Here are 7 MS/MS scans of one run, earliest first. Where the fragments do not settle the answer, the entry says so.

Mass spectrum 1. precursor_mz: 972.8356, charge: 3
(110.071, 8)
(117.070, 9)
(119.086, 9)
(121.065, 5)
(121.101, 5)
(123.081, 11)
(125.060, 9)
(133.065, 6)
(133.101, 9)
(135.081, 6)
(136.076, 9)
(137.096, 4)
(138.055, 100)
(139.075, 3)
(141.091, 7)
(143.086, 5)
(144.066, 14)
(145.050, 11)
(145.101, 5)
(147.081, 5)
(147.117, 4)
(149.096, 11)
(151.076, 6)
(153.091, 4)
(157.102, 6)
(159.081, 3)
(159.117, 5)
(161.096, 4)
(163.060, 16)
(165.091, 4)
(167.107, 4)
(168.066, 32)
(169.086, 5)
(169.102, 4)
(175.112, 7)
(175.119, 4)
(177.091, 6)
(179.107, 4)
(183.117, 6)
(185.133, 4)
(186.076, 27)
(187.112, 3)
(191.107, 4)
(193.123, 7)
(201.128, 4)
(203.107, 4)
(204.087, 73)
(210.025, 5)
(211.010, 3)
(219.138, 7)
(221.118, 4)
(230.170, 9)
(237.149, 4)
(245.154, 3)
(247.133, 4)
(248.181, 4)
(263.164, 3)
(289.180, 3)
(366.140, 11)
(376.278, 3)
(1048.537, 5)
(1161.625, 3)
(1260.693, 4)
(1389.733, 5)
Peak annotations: 110.071 is Imm-H | 136.076 is Imm-Y | 175.119 is y1 | 230.170 is intact tag
Top hit: [TMT6plex]-AVSGGYSC[Carbamidomethyl]VTMGGDHSLAIGTIIGHAR (low)

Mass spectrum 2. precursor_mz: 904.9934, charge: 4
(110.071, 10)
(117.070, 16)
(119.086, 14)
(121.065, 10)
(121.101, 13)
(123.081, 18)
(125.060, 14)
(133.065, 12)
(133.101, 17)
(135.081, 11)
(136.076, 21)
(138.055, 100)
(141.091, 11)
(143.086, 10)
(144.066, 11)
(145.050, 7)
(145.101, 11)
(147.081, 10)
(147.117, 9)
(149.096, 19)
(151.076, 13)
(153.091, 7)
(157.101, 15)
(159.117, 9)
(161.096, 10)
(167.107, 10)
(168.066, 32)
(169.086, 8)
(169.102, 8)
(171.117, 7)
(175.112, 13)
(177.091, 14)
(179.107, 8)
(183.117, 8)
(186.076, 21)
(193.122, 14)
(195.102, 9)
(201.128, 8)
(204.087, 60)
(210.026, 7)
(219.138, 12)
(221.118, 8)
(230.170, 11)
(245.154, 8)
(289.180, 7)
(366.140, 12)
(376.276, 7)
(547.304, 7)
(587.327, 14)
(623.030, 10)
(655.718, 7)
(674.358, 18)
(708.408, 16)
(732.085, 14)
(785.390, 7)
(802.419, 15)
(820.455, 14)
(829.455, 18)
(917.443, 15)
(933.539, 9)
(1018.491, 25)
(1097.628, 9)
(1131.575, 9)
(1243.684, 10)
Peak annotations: 110.071 is Imm-H | 136.076 is Imm-Y | 230.170 is intact tag | 547.304 is b9+++ | 587.327 is y7 | 655.718 is b12+++ | 674.358 is y8 | 708.408 is b14+++ | 732.085 is b15+++ | 785.390 is y9-NH3 | 802.419 is y9 | 820.455 is b9++ | 829.455 is b17+++ | 917.443 is y10 | 933.539 is b11++ | 1018.491 is y11 | 1097.628 is b15++ | 1131.575 is y12 | 1243.684 is b17++
Top hit: [TMT6plex]-C[Carbamidomethyl]LREEIHK[TMT6plex]DLLVTGAYEITDQSGGAGGLR (high)
Chemical formula: C150[13C]8H260N42[15N]2O50S; Precursor error: +10.0 ppm; Residues whose order the peaks leave open: C1-D9, T13-G14, Y16-E17, G23-R29

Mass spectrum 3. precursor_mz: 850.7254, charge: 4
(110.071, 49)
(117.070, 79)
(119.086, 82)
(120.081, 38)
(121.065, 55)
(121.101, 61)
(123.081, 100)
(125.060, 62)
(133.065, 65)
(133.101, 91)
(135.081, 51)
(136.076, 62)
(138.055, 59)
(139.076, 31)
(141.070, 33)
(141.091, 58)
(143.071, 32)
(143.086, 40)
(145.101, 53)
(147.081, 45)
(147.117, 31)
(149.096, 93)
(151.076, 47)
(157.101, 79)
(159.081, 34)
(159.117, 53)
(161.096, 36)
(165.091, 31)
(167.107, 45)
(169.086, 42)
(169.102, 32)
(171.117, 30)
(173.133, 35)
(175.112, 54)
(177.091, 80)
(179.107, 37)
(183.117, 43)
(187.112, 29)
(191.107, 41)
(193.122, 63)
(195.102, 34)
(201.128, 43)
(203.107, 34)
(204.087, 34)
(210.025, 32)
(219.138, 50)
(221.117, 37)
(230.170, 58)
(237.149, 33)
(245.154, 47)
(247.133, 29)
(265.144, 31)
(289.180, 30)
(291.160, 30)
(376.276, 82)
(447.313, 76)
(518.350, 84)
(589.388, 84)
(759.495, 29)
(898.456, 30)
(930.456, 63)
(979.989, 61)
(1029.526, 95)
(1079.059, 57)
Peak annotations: 110.071 is Imm-H | 120.081 is Imm-F | 230.170 is intact tag | 376.276 is y1 | 447.313 is y2 | 518.350 is y3 | 589.388 is y4 | 759.495 is y6 | 930.456 is b14++ | 979.989 is b15++ | 1029.526 is b16++ | 1079.059 is b17++
Top hit: [Acetyl]-TDLEK[TMT6plex]PSITGHM[Oxidation]FDVVVIGGGISGLAAAK[TMT6plex] (high)
Chemical formula: C146[13C]8H253N35[15N]2O46S; Precursor error: +5.9 ppm; Protein match: Amine oxidase [flavin-containing] A (Maoa, Q64133); Residues whose order the peaks leave open: T1-D14, I18-S23, G24-L25

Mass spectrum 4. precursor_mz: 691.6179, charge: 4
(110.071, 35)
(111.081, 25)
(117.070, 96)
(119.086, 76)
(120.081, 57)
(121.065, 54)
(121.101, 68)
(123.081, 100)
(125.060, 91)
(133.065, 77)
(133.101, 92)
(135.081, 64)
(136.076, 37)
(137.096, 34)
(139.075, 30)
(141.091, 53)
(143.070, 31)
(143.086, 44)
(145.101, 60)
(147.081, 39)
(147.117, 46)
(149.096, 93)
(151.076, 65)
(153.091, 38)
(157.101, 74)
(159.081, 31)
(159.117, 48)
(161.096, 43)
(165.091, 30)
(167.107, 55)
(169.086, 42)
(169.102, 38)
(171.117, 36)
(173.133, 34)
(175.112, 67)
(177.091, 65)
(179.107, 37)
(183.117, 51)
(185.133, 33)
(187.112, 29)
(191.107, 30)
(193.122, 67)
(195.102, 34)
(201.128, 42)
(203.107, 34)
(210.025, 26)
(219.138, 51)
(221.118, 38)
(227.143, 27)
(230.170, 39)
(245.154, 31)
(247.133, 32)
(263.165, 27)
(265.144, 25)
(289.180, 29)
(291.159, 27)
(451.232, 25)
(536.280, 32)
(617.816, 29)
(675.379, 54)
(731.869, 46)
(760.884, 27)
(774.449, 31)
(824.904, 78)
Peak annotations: 110.071 is Imm-H | 120.081 is Imm-F | 136.076 is Imm-Y | 230.170 is intact tag | 451.232 is b6++ | 536.280 is b8++ | 617.816 is b9++ | 675.379 is y6 | 731.869 is b11++ | 774.449 is y7 | 824.904 is b13++
Top hit: [TMT6plex]-AVC[Carbamidomethyl]GFHLGYLDGEVELVNSVVTR (high)
Chemical formula: C120[13C]4H196N31[15N]O37S; Precursor error: +5.8 ppm; Protein match: Synaptic vesicle membrane protein VAT-1 homolog (Vat1, Q62465); Residues whose order the peaks leave open: A1-H6, L7-G8, L10-D11, G12-E13, V14-L16, N18-R23

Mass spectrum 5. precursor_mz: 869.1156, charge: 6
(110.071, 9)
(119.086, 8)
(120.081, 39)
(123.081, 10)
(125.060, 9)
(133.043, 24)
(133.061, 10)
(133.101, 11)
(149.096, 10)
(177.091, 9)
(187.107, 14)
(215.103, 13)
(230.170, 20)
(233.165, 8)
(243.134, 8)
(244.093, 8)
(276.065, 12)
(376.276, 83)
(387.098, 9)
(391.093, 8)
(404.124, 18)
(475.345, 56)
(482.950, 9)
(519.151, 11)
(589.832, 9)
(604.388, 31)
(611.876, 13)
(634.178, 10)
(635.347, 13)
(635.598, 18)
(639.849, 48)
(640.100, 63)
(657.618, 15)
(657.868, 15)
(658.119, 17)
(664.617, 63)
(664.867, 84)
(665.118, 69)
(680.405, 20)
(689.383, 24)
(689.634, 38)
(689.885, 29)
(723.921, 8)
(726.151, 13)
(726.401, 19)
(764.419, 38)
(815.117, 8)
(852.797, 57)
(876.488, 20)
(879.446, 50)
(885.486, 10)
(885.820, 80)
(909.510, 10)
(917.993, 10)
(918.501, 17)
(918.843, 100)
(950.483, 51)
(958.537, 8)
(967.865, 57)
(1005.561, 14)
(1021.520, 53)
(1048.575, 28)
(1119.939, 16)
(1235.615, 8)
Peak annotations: 110.071 is Imm-H | 120.081 is Imm-F | 133.043 is Imm-C(cam) | 187.107 is internal VD-CO | 215.103 is internal VD | 230.170 is intact tag | 243.134 is internal LE | 244.093 is internal QD | 276.065 is internal C[Carbamidomethyl]D | 376.276 is y1 | 391.093 is internal DDC[Carbamidomethyl] | 404.124 is internal DC[Carbamidomethyl]Q | 475.345 is y2 | 482.950 is b8+++ | 519.151 is internal DDC[Carbamidomethyl]Q | 604.388 is y3 | 611.876 is b6++ | 680.405 is b7++ | 723.921 is b8++ | 764.419 is y4 | 852.797 is b15+++ | 879.446 is y5 | 885.820 is b16+++ | 917.993 is b11++ | 918.501 is b11++ iso1 | 918.843 is b17+++ | 950.483 is y6 | 967.865 is b18+++ | 1005.561 is b19+++ | 1021.520 is y7 | 1048.575 is b20+++ | 1119.939 is b22+++ | 1235.615 is y9
Top hit: [TMT6plex]-MIK[TMT6plex]PFFHSLC[Carbamidomethyl]DK[TMT6plex]YSNVVFLEVDVDDC[Carbamidomethyl]QDVAADC[Carbamidomethyl]EVK[TMT6plex] (very high)
Chemical formula: C220[13C]16H366N50[15N]4O69S4; Precursor error: +7.8 ppm; Protein match: Thioredoxin (Txn, P10639); Residues whose order the peaks leave open: M1-F6, L9-D11, K12-N15, V21-D22, V23-Q27, D28-V29

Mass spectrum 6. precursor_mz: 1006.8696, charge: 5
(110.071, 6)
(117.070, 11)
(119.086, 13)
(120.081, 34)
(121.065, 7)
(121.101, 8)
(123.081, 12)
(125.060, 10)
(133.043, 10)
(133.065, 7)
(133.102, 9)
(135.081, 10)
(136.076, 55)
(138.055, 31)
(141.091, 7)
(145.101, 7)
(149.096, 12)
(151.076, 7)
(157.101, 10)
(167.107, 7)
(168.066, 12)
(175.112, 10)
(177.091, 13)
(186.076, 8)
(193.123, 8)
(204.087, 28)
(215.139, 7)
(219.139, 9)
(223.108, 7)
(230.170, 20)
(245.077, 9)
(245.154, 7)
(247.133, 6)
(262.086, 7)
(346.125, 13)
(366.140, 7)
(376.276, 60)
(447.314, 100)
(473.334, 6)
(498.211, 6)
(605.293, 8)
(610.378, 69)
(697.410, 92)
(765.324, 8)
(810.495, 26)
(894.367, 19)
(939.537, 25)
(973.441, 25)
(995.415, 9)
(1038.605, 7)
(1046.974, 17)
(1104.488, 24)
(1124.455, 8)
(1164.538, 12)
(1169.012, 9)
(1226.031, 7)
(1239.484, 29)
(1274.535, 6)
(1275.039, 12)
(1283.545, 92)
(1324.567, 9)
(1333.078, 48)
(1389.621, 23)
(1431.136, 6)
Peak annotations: 120.081 is Imm-F | 133.043 is Imm-C(cam) | 136.076 is Imm-Y | 215.139 is internal IT | 230.170 is intact tag | 245.077 is internal ED | 262.086 is internal TC[Carbamidomethyl] | 346.125 is internal TED | 376.276 is y1 | 447.314 is y2 | 605.293 is b3 | 610.378 is y3 | 697.410 is y4 | 765.324 is b4 | 810.495 is y5 | 894.367 is b5 | 939.537 is y6 | 973.441 is b12++ | 995.415 is b6 | 1038.605 is y7 | 1046.974 is b13++ | 1104.488 is b14++ | 1124.455 is b7 | 1169.012 is b15++ | 1226.031 is b16++ | 1239.484 is b8 | 1274.535 is b17-H2O++ | 1275.039 is b17-NH3++ | 1283.545 is b17++ | 1324.567 is b18-NH3++ | 1333.078 is b18++ | 1389.621 is b19++ | 1431.136 is b20-H2O++
Top hit: [TMT6plex]-TC[Carbamidomethyl]NC[Carbamidomethyl]ETEDYGEK[TMT6plex]FDENDVITC[Carbamidomethyl]FANFETDEVELSYAK[TMT6plex] (very high)
Chemical formula: C208[13C]12H328N47[15N]3O78S3; Precursor error: +8.0 ppm; Protein match: Heterogeneous nuclear ribonucleoprotein U (Hnrnpu, Q8VEK3); Residues whose order the peaks leave open: T1-N3, Y9-K12, T20-E29

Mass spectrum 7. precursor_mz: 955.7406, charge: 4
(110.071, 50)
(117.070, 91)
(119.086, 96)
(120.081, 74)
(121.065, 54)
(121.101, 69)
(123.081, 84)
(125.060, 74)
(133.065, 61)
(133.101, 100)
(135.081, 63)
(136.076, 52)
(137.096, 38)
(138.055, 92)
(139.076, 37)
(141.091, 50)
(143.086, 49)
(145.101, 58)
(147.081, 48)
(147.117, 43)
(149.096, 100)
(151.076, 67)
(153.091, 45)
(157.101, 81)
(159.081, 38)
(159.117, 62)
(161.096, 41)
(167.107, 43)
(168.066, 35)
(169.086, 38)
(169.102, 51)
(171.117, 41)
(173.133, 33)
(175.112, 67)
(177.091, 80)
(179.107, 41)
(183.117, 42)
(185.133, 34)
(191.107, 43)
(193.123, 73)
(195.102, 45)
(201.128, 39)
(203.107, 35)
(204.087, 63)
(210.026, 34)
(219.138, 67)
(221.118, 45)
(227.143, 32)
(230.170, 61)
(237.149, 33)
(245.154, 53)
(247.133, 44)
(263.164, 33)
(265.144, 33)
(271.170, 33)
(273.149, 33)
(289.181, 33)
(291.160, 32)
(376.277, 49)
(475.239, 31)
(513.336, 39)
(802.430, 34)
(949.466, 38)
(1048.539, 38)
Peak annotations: 110.071 is Imm-H | 120.081 is Imm-F | 136.076 is Imm-Y | 230.170 is intact tag | 376.277 is y1 | 513.336 is y2 | 802.430 is b5 | 949.466 is b6 | 1048.539 is b7
Top hit: [TMT6plex]-IEAMQM[Oxidation]VPVPSSTFGSFFDGDC[Carbamidomethyl]YVVLAIHK[TMT6plex] (low); or [TMT6plex]-IEAM[Oxidation]QMVPVPSSTFGSFFDGDC[Carbamidomethyl]YVVLAIHK[TMT6plex] (very low)

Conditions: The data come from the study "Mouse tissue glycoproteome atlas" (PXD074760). The material is from Mus musculus. This study builds a tissue-resolved N-glycoproteome and proteome atlas of adult male and female C57BL/6N mice across 19 tissues to find sex-linked glycosylation differences. For each tissue, digests from five male and five female mice plus a pooled reference were TMT11plex-labelled, then analysed as HILIC-enriched glycopeptide and unenriched peptide fractions. RIPA lysis, acetone precipitation, reduction/alkylation, trypsin digestion, TMT11plex labelling per tissue (5 male, 5 female, pooled reference), ZIC-HILIC glycopeptide enrichment; nanoLC on Aurora column, Orbitrap Exploris 240, positive DDA, stepped HCD for glycopeptides. Conditions of this sample: strain: C57BL/6N; material: small intestine; extract: glycopeptide enriched (ZIC-HILIC); sex: 5 male and 5 female mice plus pooled reference in one TMT set. The sample was digested using trypsin. Instrument and fragmentation method: Orbitrap Exploris 240, HCD.